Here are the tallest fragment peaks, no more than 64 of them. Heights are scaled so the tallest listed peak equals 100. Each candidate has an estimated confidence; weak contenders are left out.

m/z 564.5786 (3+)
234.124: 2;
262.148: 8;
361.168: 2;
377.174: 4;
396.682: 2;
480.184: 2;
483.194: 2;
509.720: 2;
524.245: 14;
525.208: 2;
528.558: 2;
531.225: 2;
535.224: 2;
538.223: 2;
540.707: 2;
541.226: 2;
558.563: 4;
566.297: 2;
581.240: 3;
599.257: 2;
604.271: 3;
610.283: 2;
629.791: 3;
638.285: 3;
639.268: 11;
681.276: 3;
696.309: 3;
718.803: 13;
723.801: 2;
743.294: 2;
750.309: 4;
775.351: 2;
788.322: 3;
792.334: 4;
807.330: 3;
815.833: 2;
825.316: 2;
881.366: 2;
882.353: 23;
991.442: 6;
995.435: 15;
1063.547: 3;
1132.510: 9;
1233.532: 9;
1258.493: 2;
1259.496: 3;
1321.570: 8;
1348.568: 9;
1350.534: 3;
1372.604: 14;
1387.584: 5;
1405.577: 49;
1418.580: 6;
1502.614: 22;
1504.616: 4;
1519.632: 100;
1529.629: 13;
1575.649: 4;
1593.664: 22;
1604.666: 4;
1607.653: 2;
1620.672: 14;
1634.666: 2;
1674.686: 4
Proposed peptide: ATNGDTHLGGEDFDSR - high, 99%
Modified residues: none | Molecular formula: C68H102N22O29 | Precursor error: -2.6 ppm | Bond coverage: 11 of 15 | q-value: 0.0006 | Precursor neutral mass: 1690.714 Da | Specificity: one end was not made by the enzyme | Residues the ladder does not order: T6-H7, G9-E11, S15-R16
Fragment ions:
262.15: y2 +SR
377.17: y3 +D
524.25: y4 +F
639.27: y5 +D
882.35: y8 +GGE
995.44: y9 +L
1233.53: y11 +TH
1348.57: y12 +D
1405.58: y13 +G
1519.63: y14 +N
1620.67: y15 +T
750.31: y6-H2O
807.33: y7-H2O
1387.58: y13-H2O
1502.61: y14-NH3
396.68: b8-H2O^2
558.56: p-H2O^3

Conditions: The protein sample was treated with trypsin for digestion. Acquired on timsTOF Pro.